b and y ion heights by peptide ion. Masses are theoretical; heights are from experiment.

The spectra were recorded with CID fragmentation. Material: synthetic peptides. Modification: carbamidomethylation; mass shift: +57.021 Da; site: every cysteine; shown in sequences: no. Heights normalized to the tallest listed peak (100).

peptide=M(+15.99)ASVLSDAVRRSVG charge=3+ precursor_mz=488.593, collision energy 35
175.108 1 y2
219.080 21 b2
262.140 1 y3
306.112 4 b3
337.209 1 y6(2+)
372.727 24 y7(2+)
405.180 2 b4
418.241 1 y4
430.241 7 y8(2+)
473.757 48 y9(2+)
518.264 1 b5
530.299 44 y10(2+)
574.342 1 y5
579.833 36 y11(2+)
601.819 1 b11(2+)
605.296 1 b6
623.349 100 y12(2+)
645.335 1 b12(2+)
658.868 35 y13(2+)
673.410 1 y6
720.323 1 b7
744.448 1 y7
791.360 1 b8
859.474 1 y8
890.429 1 b9
946.506 1 y9
1059.591 1 y10

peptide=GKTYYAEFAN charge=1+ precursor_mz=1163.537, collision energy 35
351.166 1 y3
450.235 1 b4
480.209 1 y4
551.246 1 y5
613.298 6 b5
684.335 11 b6
714.309 3 y6
813.378 20 b7
877.373 2 y7
960.446 49 b8
978.420 2 y8
1031.483 100 b9
1106.515 1 y9

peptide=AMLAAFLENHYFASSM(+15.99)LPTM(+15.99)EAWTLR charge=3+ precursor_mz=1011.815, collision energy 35
288.169 1 y4(2+)
288.203 1 y2
316.169 1 b3
387.206 1 b4
389.251 14 y3
458.243 1 b5
512.250 1 y8(2+)
549.774 1 b10(2+)
560.776 34 y9(2+)
575.330 20 y4
605.312 2 b6
617.318 18 y10(2+)
631.305 2 b11(2+)
646.367 10 y5
690.836 12 y11(2+)
704.840 3 b12(2+)
718.396 3 b7
734.352 12 y12(2+)
740.358 7 b13(2+)
775.410 12 y6
777.868 10 y13(2+)
783.874 3 b14(2+)
813.387 13 y14(2+)
847.438 4 b8
886.921 4 y15(2+)
900.908 21 b16(2+)
922.445 8 y7
957.450 36 b17(2+)
961.481 1 b9
968.453 6 y16(2+)
1023.493 3 y8
1036.982 2 y17(2+)
1056.500 4 b19(2+)
1094.004 6 y18(2+)
1098.540 4 b10
1120.546 100 y9
1130.018 1 b20(2+)
1158.525 4 y19(2+)
1194.539 7 b21(2+)
1215.067 5 y20(2+)
1230.058 22 b22(2+)
1233.630 20 y10
1261.603 5 b11
1288.601 11 y21(2+)
1323.097 36 b23(2+)
1324.120 42 y22(2+)
1359.638 2 y23(2+)
1373.621 9 b24(2+)
1380.665 7 y11
1408.672 20 b12
1416.180 1 y24(2+)
1467.697 3 y12
1479.709 27 b13
1481.700 13 y25(2+)
1554.729 2 y13
1566.741 9 b14
1625.766 1 y14
1653.773 3 b15
1772.835 1 y15
1800.808 4 b16
1913.892 10 b17